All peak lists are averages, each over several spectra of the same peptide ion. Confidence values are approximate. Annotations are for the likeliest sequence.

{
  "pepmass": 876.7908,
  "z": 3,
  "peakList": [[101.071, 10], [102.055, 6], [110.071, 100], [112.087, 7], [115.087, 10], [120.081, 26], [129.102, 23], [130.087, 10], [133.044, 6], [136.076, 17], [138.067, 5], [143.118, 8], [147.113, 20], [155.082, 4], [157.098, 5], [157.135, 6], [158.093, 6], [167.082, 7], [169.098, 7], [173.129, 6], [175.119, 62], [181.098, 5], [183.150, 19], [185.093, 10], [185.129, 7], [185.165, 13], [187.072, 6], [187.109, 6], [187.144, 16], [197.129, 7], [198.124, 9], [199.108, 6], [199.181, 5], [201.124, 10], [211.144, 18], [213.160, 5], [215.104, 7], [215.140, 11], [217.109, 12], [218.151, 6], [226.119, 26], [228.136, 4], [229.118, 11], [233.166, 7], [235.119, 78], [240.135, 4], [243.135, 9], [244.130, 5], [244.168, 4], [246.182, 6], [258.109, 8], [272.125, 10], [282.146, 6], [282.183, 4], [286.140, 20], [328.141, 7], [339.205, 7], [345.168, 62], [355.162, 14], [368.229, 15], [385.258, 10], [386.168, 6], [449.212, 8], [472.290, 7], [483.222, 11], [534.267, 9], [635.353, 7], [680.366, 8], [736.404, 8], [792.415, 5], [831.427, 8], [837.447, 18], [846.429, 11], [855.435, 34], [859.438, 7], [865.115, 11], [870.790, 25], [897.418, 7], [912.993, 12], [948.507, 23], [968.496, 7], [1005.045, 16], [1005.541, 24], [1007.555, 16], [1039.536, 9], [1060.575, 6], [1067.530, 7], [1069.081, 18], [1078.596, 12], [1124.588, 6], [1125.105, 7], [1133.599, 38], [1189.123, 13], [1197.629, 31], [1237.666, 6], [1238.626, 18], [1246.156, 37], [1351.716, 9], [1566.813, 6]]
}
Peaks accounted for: 110.071 = H immonium, 235.119 = b2, 175.119 = y1, 345.168 = b3-H2O, 1133.599 = y21++, 1246.156 = y23++, 1197.629 = y22++, 226.119 = internal PQ, 870.790 = parent-H2O+++, 183.150 = internal PL-CO, 837.447 = y7, 1238.626 = y11, 211.144 = internal PL, 136.076 = Y immonium, 1007.555 = y9, 187.144 = internal IT-CO, 368.229 = y3-NH3, 1189.123 = y22-NH3++, 1078.596 = y10, 217.109 = b2-H2O, 215.140 = internal IT, 101.071 = Q immonium, 385.258 = y3, 185.093 = internal SP, 534.267 = b10++, 1039.536 = a10, 1351.716 = y12, 198.124 = internal PQ-CO, 736.404 = y6, 449.212 = b8++, 197.129 = internal IT-H2O, 1125.105 = y21-H2O++ isotope, 635.353 = y5, 1067.530 = b10, 167.082 = internal SP-H2O, 339.205 = internal AVAP, 112.087 = R-NH3 immonium, 897.418 = b8, 169.098 = internal AP, 185.129 = internal LA, 472.290 = y4, 157.135 = internal LA-CO, 133.044 = C(cam) immonium, 1060.575 = y10-H2O, 1124.588 = y21-H2O++, 158.093 = y1-NH3, 157.098 = internal SP-CO, 228.136 = y4-NH3++, 282.183 = internal APL
Best candidate: HPQEQLAAVAPLLC(+57.02)AGITTYSPLR with a sodium ion in place of a proton (+21.982 Da); the site is not settled - 99%

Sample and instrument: The sample under study is from Escherichia coli. Fragmented using HCD.